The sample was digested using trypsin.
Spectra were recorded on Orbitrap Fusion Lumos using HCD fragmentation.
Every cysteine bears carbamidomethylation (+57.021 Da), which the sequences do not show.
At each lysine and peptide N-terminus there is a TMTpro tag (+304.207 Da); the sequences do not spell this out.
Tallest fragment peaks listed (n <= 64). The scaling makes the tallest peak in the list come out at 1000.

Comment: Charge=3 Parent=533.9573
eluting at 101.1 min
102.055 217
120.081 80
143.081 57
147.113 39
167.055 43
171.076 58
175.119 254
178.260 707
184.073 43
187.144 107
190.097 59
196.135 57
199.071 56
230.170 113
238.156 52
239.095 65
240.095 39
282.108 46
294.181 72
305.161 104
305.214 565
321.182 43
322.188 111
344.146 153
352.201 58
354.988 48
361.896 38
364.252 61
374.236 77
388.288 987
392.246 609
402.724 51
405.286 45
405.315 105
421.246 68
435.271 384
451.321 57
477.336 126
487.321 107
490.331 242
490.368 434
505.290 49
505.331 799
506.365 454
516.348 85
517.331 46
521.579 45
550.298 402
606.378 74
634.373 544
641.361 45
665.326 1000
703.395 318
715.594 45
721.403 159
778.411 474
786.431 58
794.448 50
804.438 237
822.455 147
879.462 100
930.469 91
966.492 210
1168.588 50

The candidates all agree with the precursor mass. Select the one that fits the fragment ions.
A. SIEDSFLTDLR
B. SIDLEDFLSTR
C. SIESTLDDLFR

Candidate C, SIESTLDDLFR.

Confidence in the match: 0.99
Fragment annotation:
mz,ion
102.055,imm(E)
120.081,imm(F)
175.119,y1
305.161,y2-NH3
305.214,tag ion
322.188,y2
344.146,internal LDD
364.252,a1
392.246,b1
435.271,y3
477.336,a2
487.321,b2-H2O
505.331,b2
550.298,y4
606.378,a3
634.373,b3
665.326,y5
703.395,b4-H2O
721.403,b4
778.411,y6
804.438,b5-H2O
822.455,b5
879.462,y7
966.492,y8